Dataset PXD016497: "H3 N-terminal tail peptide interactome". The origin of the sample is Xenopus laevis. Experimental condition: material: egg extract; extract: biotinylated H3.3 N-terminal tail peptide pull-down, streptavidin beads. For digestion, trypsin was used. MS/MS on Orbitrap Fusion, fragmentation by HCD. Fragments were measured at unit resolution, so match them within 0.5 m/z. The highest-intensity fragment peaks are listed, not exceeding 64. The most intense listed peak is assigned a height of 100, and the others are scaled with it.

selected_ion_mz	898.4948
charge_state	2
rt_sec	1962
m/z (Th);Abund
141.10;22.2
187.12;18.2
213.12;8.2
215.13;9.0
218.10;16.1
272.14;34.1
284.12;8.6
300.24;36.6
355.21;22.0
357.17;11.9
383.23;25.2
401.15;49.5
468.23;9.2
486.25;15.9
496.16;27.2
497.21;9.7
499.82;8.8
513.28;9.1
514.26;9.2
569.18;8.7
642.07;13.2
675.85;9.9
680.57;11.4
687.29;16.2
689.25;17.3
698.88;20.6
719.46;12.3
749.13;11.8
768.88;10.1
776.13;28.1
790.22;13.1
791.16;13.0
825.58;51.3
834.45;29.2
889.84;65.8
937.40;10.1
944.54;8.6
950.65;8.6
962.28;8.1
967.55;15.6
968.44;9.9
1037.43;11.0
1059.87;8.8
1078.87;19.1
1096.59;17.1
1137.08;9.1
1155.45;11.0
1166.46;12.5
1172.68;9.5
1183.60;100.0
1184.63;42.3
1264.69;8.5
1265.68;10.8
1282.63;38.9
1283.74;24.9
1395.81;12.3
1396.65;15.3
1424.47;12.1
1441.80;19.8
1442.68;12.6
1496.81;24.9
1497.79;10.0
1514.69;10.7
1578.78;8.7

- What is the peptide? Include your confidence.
  #1 LWTLVSEQTRLNHAK (99%)

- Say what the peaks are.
  218.10 [y2], 355.21 [y3], 967.55 [y8], 1096.59 [y9], 1183.60 [y10], 1282.63 [y11], 642.07 [y11(2+)], 1395.81 [y12], 1496.81 [y13], 749.13 [y13(2+)], 300.24 [b2], 401.15 [b3], 514.26 [b4], 1441.80 [b12], 1578.78 [b13], 825.58 [b14(2+)], 1264.69 [y11-H2O], 1265.68 [y11-NH3], 383.23 [b3-H2O], 272.14 [a2], 486.25 [a4], 889.84 [precursor-H2O(2+)], 968.44 [y8 iso1], 1184.63 [y10 iso1], 1283.74 [y11 iso1], 1442.68 [b12 iso1], 1497.79 [y13 iso1]

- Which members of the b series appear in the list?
  b2, b3, b4, b12, b13 and b14.

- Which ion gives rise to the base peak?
  What appears at m/z 1183.60 is y10, namely the last 10 residues (SEQTRLNHAK), charge 1+.

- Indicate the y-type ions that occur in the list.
  y2, y3, y8, y9, y10, y11, y12 and y13.